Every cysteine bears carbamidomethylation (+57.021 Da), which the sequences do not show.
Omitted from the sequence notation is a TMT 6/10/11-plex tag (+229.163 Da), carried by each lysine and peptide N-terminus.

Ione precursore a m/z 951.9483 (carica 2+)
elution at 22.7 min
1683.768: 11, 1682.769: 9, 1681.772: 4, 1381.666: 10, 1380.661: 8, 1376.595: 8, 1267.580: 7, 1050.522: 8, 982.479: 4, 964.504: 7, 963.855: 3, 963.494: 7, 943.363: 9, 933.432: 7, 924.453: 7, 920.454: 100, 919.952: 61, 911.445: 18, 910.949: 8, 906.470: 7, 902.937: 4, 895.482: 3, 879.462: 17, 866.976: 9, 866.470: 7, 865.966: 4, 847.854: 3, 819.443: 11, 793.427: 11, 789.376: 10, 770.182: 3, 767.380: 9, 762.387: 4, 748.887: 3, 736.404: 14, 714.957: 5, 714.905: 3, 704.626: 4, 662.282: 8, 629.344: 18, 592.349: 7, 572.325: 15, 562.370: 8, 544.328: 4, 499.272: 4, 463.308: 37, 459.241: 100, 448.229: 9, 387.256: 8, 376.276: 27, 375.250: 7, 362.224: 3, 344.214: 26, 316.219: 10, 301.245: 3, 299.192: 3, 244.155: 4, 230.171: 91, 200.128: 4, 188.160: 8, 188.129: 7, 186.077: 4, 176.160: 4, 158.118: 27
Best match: NDLGCSGSM(ox)GSESK (almost certain, 99%)
Modifications: oxidation on M9; Formula: C69[13C]8H129N19[15N]2O30S2; Error: -2.3 ppm; Cleavages seen: 10 of 13; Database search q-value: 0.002; Protein's organism: Mus musculus; Precursor neutral mass: 1901.882 Da
What each peak is: 376.276 y1; 463.308 y2; 592.349 y3; 736.404 y5; 344.214 b1; 459.241 b2; 572.325 b3; 629.344 b4; 789.376 b5; 933.432 b7; 819.443 y6-CH4SO; 906.470 y7-CH4SO; 963.494 y8-CH4SO; 1050.522 y9-CH4SO; 1267.580 y11-CH4SO; 1380.661 y12-CH4SO; 1376.595 b12-CH4SO; 316.219 a1; 544.328 a3; 919.952 precursor-CH4SO++; 230.171 tag ion; 920.454 precursor-CH4SO++ iso1; 964.504 y8-CH4SO iso1; 1381.666 y12-CH4SO iso1

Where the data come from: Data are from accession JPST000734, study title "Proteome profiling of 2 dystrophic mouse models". Material from Mus musculus was analysed. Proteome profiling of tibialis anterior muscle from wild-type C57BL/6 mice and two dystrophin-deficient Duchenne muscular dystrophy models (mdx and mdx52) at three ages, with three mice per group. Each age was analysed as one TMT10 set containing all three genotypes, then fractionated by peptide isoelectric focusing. Recorded for this sample: strain: C57BL/6 background; material: tibialis anterior muscle; health: mixed: healthy and Duchenne muscular dystrophy models; multiplexed genotypes: wild type, mdx, mdx52 (3 mice each); fraction: IEF fraction 33. The protein sample was treated with trypsin for digestion. Which instrument and fragmentation? Q Exactive and HCD.